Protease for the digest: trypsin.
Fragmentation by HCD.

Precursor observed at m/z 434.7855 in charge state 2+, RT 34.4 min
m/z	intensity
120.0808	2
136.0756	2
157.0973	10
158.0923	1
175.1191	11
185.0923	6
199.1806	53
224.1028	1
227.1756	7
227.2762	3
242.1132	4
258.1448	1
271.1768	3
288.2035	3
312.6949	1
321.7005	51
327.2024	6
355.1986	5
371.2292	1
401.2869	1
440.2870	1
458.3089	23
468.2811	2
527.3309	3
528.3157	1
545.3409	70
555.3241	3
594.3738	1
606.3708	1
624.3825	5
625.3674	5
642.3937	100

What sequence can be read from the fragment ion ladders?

In neutral form, the 2+ precursor at m/z 434.7855 has a mass of 867.556 Da.

Reading from the C-terminal end, the y series starts at water plus a proton (19.018):
y1 175.1191: +156.1013 = R
y2 288.2035: +113.0844 = L/I
y3 401.2869: +113.0834 = L/I
y4 458.3089: +57.0220 = G
y5 545.3409: +87.0320 = S
y6 642.3937: +97.0528 = P
The last y ion falls 226.17 short of MH+, which corresponds to perhaps L/I + L/I

b series, reading in from the N-terminus, initial value a proton (1.007):
b2 227.1756: +226.1683 = perhaps L/I + L/I
b? 468.2811: +241.1055 = an unassigned stretch
Whole peptide (MH+, less water) minus the last b ion: 382.27 = an unassigned stretch

Together the steps give <226.1683>PSGLLR, with each open stretch written as its mass. Mass does not tell L from I, so L stands for either.

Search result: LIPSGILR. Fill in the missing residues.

LI accounts for the 226.1683 gap (calc. 226.168).
Total: 867.554 Da calculated, 867.556 Da from the precursor.

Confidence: 99%
Explained peaks: 157.0973 is internal PS-CO, 158.0923 is y1-NH3, 175.1191 is y1, 185.0923 is internal PS, 199.1806 is a2, 224.1028 is internal PSG-H2O, 227.1756 is b2, 242.1132 is internal PSG, 258.1448 is internal SGI, 271.1768 is y2-NH3, 288.2035 is y2, 312.6949 is y6-H2O^2+, 321.7005 is y6^2+, 355.1986 is internal IPSG, 371.2292 is internal SGIL, 401.2869 is y3, 440.2870 is a5, 458.3089 is y4, 468.2811 is b5, 527.3309 is y5-H2O, 528.3157 is y5-NH3, 545.3409 is y5, 624.3825 is y6-H2O, 625.3674 is y6-NH3, 642.3937 is y6